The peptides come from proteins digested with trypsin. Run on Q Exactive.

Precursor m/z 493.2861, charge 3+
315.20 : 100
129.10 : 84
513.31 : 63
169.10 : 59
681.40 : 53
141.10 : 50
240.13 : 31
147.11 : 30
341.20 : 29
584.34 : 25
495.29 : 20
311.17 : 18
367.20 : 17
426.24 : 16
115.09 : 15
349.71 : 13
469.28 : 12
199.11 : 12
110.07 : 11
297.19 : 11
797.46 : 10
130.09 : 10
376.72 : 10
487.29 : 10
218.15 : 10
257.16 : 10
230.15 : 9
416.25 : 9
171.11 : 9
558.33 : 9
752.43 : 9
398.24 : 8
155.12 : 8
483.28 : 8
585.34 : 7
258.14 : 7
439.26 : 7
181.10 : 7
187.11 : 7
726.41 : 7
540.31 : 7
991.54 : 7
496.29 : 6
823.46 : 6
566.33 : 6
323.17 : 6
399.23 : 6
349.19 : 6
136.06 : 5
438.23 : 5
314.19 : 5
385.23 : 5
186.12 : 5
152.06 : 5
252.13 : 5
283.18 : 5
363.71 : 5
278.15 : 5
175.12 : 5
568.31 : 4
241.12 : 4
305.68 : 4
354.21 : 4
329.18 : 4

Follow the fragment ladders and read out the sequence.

The precursor is at m/z 493.2861, its charge is 3+, and its neutral mass is 1476.836 Da.

From the C-terminus, the y series, with water plus one proton (19.018) as its origin:
y1 147.11: +128.09 = K
y2 218.15: +71.04 = A
y3 315.20: +97.05 = P
y4 416.25: +101.05 = T
y5 513.31: +97.06 = P
y7 681.40: +168.09 = a mass that would fit A + P
y8 752.43: +71.03 = A
y9 823.46: +71.03 = A
y11 991.54: +168.08 = a mass that would fit A + P
Last y ion to MH+: 486.30 = a gap, left open

b fragments, read from the N-terminus, starting with one proton (1.007):
b2 258.14: +257.13 = a mass that would fit A + W, or E + K, or R + T
b4 487.29: +229.15 = a mass that would fit K + T
b5 584.34: +97.05 = P
b7 726.41: +142.07 = maybe A + A
b8 797.46: +71.05 = A

b 584.34 plus y 823.46 differs from the neutral mass plus two protons by 71.05 = A

Combined: <257.13><229.15>PAAA<168.09>PTPAK. These steps give only the mass of each gap.

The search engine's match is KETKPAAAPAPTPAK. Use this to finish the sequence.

257.13 Da is KE, whose residues add up to 257.138.
229.15 Da is TK, whose residues add up to 229.143.
168.09 Da is PA, whose residues add up to 168.090.
Peptide mass: 1476.830 Da (calculated).

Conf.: near certain, 99%
Interpreted peaks: y1-H2O at 129.10; y1-NH3 at 130.09; internal-PA-CO at 141.10; y1 at 147.11; internal-PA at 169.10; internal-PT-CO at 171.11; internal-PT-H2O at 181.10; internal-PT at 199.11; y2 at 218.15; a2 at 230.15; b2-H2O at 240.13; b2-NH3 at 241.12; y5²⁺ at 257.16; b2 at 258.14; y3-H2O at 297.19; internal-PAAA at 311.17; y3 at 315.20; y7²⁺ at 341.20; b7²⁺ at 363.71; internal-PAPT at 367.20; y8²⁺ at 376.72; y4-H2O at 398.24; b8²⁺ at 399.23; y4 at 416.25; b4-H2O at 469.28; b10²⁺ at 483.28; b4 at 487.29; y5-H2O at 495.29; y11²⁺ at 496.29; y5 at 513.31; b5-H2O at 566.33; b5 at 584.34; y7 at 681.40; b7 at 726.41; y8 at 752.43; b8 at 797.46; y9 at 823.46; y11 at 991.54